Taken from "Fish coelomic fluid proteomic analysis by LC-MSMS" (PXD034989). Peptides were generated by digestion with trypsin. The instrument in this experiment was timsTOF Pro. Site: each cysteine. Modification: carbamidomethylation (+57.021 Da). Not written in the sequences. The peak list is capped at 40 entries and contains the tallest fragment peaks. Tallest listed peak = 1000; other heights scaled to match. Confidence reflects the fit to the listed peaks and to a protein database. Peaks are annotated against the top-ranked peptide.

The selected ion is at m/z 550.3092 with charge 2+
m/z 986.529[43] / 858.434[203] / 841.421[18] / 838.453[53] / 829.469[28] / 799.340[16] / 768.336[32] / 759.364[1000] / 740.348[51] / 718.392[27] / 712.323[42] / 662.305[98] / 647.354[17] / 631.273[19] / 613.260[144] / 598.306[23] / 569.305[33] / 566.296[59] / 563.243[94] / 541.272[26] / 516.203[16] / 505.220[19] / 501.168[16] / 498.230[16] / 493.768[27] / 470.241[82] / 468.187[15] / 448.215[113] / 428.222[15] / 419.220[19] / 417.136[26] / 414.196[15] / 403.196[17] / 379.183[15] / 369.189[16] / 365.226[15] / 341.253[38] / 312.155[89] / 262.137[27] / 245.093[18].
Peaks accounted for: 262.137: y2, 448.215: y3, 563.243: y4, 662.305: y5, 759.364: y6, 858.434: y7, 986.529: y8, 493.768: y8 2+, 341.253: b3, 312.155: int(PVD), 417.136: int(DWD), 498.230: int(PVDW), 516.203: int(VDWD), 613.260: int(PVDWD)
Best match: IKVPVDWDK, 99%
Modifications: none | Monoisotopic mass: 1098.6073 Da | Mass error: -3.2 ppm | Share of listed intensity explained: 73% | Backbone bonds with an ion: 7 of 8 | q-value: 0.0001 | Observed mass: 1098.604 Da